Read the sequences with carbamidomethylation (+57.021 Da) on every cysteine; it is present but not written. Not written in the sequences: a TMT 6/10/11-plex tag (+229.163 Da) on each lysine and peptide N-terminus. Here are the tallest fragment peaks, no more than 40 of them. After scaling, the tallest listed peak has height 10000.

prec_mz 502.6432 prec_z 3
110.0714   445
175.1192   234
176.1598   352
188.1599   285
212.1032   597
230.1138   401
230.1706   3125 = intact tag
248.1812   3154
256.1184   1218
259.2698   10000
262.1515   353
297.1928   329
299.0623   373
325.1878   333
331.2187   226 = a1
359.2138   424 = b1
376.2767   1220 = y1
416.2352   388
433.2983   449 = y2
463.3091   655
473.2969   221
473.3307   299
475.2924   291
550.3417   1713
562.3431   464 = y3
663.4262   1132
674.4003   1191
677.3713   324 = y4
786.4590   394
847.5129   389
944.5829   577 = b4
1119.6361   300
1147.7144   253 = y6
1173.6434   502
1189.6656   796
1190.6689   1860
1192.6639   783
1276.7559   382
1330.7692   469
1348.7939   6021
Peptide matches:
* ELKDEGK (prob. 90%)
Mods: only the fixed ones | Calculated mass: 1504.9069 Da | Share of listed intensity explained: 16% | Cleavages seen: 5 of 6 | Organism: Bacillus subtilis | Precursor neutral mass: 1504.908 Da | Residues the ladder does not order: L2-K3

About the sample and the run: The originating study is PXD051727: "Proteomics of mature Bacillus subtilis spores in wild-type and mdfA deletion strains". The sample was sourced from Bacillus subtilis PY79. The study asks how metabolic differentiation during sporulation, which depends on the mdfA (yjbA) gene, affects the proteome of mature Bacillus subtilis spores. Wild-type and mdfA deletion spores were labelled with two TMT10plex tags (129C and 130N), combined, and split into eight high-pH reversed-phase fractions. Conditions of this sample: strain: PY79; material: mature spores; extract: high pH reversed-phase peptide fraction; fraction: 3. Enzyme used for proteolysis: trypsin. Tandem mass spectra were obtained on Orbitrap Fusion.